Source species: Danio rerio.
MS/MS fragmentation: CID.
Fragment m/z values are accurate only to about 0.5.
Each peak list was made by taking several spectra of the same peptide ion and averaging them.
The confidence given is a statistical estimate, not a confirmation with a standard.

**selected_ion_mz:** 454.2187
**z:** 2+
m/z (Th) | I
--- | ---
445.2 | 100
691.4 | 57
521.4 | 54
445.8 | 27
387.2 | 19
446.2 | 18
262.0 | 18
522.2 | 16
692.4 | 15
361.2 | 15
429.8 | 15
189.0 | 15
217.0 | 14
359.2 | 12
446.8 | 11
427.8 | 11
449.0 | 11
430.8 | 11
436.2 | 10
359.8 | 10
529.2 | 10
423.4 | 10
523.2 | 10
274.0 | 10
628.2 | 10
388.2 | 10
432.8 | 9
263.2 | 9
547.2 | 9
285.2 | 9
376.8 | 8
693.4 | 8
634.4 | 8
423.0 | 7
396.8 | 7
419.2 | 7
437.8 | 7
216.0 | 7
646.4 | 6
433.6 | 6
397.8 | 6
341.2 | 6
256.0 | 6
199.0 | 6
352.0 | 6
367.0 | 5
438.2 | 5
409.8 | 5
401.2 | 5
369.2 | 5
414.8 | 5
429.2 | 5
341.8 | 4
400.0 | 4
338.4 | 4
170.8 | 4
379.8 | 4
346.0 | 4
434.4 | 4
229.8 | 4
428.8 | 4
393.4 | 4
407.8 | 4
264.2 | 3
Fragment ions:
189.0	a2
199.0	b2-H2O
217.0	b2
256.0	b3-H2O
262.0	y2
274.0	b3
361.2	y3
369.2	b4-H2O
387.2	b4
445.2	precursor-H2O^2+
521.4	y4
529.2	b5-H2O
547.2	b5
628.2	b6-H2O
634.4	y5
646.4	b6
691.4	y6
692.4	y6 13C
Best hit: DTGLC(cam)VSR (0.99)
Chemical formula: C35H62N12O14S | Calculated monoisotopic mass: 906.4229 Da | Share of listed intensity explained: 51% | Bond coverage: 5 of 7 | Order not shown by the fragments: D1-T2, S7-R8